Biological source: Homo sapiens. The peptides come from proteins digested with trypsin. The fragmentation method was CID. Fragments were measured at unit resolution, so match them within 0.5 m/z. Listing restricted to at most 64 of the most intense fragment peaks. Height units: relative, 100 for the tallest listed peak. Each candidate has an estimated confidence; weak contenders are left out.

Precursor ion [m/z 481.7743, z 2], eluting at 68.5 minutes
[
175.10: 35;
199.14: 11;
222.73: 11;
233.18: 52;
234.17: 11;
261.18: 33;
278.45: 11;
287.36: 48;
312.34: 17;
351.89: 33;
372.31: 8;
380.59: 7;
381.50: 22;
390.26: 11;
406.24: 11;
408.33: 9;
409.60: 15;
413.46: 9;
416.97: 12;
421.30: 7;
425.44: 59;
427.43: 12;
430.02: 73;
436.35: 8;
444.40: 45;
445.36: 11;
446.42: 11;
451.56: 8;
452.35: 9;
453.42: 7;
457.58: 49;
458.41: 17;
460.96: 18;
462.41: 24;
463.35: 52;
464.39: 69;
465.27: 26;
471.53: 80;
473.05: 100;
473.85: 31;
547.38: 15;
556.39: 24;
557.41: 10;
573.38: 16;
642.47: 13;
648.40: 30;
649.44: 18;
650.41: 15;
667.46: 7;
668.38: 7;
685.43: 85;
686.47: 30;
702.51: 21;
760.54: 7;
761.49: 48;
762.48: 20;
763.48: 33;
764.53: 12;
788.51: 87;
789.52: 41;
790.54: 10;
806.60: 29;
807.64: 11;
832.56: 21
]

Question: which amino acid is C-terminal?
R, arginine.

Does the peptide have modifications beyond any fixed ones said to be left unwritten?
No reportable modification.

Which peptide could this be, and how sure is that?
FLEELRR
ID confidence: 95%
Lower-ranked matches: none close

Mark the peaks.
175.10: y1; 444.40: y3; 573.38: y4; 287.36: y4++; 702.51: y5; 351.89: y5++; 408.33: y6++; 261.18: b2; 390.26: b3; 788.51: b6; 556.39: y4-NH3; 372.31: b3-H2O; 233.18: a2; 760.54: a6; 473.05: prec-H2O++; 445.36: y3 iso1; 557.41: y4-NH3 iso1; 789.52: b6 iso1

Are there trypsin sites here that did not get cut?
n = 1; after R6.